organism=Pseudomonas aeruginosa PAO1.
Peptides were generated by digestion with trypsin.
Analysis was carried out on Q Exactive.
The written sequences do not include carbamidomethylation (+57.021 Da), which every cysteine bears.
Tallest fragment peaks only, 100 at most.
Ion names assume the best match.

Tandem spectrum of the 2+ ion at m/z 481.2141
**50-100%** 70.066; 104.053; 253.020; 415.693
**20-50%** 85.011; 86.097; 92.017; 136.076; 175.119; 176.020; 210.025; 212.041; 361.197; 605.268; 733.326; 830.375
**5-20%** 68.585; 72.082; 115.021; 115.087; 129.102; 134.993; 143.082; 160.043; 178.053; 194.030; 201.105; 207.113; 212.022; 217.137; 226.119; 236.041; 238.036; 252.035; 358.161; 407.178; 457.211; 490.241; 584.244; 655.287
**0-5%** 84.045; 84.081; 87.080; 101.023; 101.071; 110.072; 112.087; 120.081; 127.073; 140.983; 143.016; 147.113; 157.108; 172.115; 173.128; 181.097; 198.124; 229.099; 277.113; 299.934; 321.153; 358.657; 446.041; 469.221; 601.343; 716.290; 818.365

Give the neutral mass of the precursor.
960.414 Da, obtained as 2 × (m/z − 1.00728).

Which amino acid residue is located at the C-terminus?
R, arginine.

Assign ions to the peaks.
y1 175.119 | y2 361.197 | y3 490.241 | y4 605.268 | y5 733.326 | y6 830.375 | y6^2+ 415.693 | b2 229.099 | y1-H2O 157.108 | y5-H2O^2+ 358.161 | y5-NH3^2+ 358.657 | y6-NH3^2+ 407.178 | a2 201.105 | PQ-CO internal 198.124 | PQ internal 226.119 | immonium P 70.066 | immonium E-H2O 84.045 | immonium Q 101.071 | immonium M 104.053 | immonium R-NH3 112.087

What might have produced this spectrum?
- MPQDEWR (prob. 0.99)

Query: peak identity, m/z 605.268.
Ion y4 is the peak at m/z 605.268: the last 4 residues (DEWR), charge 1+.

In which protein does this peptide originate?
Bacteriophage protein (CCBH4851_00688, A0A0P0AKS6), residues 69 to 75; number of other genes with the same peptide: 4.